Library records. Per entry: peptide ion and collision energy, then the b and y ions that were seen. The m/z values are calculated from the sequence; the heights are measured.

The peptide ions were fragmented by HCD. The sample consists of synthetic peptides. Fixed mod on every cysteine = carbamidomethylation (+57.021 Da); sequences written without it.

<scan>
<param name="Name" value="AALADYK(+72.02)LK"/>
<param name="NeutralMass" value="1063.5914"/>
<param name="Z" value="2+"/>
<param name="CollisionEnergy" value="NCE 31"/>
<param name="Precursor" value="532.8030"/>
<mz_array>143.081 147.113 256.166 260.197 327.203 369.705 460.313 623.376 738.403 809.440 918.493 922.524 993.562</mz_array>
<intensity_array>495 999 394 725 15 26 226 357 411 609 16 296 27</intensity_array>
<label>"b2" "y1" "b3" "y2" "b4" "y5^2" "y3" "y4" "y5" "y6" "b8" "y7" "y8"</label>
</scan>

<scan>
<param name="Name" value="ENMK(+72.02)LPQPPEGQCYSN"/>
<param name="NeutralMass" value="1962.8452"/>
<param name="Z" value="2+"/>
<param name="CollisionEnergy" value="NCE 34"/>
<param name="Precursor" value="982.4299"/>
<mz_array>133.061 220.093 244.093 375.133 383.156 575.249 688.333</mz_array>
<intensity_array>248 331 823 559 108 999 760</intensity_array>
<label>"y1" "y2" "b2" "b3" "y3" "b4" "b5"</label>
</scan>

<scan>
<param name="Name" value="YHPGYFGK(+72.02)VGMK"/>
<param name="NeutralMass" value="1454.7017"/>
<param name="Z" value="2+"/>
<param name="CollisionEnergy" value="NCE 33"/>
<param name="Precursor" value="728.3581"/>
<mz_array>147.113 278.153 301.130 335.175 434.243 578.297 618.267 634.359 646.826 691.381 838.449 1001.512 1058.534 1155.587</mz_array>
<intensity_array>63 23 999 80 59 45 12 33 14 104 72 50 90 700</intensity_array>
<label>"y1" "y2" "b2" "y3" "y4" "y10^2" "b5" "y5" "y11^2" "y6" "y7" "y8" "y9" "y10"</label>
</scan>

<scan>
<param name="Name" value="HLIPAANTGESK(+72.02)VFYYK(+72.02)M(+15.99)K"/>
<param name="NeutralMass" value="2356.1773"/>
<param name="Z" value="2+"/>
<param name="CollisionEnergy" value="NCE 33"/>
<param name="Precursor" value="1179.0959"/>
<mz_array>251.150 294.148 364.234 494.264 657.328 820.391 967.459 1390.733</mz_array>
<intensity_array>999 129 414 59 50 54 48 62</intensity_array>
<label>"b2" "y2" "b3" "y3" "y4" "y5" "y6" "b13"</label>
</scan>

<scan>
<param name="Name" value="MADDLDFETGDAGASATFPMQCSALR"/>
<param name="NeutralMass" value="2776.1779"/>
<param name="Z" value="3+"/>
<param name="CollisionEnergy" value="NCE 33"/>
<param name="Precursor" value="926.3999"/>
<mz_array>175.119 288.203 433.205 446.272 481.731 555.265 606.303 734.361 865.402 962.455 1109.523 1210.571 1281.608 1368.640 1496.698 1567.736</mz_array>
<intensity_array>284 77 53 70 130 47 124 50 69 999 307 376 170 126 112 93</intensity_array>
<label>"y1" "y2" "y7^2" "y4" "y8^2" "y9^2" "y5" "y6" "y7" "y8" "y9" "y10" "y11" "y12" "y14" "y15"</label>
</scan>

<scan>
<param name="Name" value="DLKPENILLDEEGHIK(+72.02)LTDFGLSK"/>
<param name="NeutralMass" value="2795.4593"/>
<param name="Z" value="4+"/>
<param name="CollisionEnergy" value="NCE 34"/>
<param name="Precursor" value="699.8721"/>
<mz_array>147.113 229.118 234.145 276.163 357.213 384.200 404.250 551.319 666.346 694.383 697.352 767.393 810.436 880.477 880.939 894.485 937.481 1080.594</mz_array>
<intensity_array>338 285 312 183 192 133 293 409 176 173 804 328 999 251 430 211 789 371</intensity_array>
<label>"y1" "b2" "y2" "y5^2" "b3" "y7^2" "y4" "y5" "y6" "y12^2" "b6" "y7" "b7" "y8" "y15^2" "y23^3" "y16^2" "y9"</label>
</scan>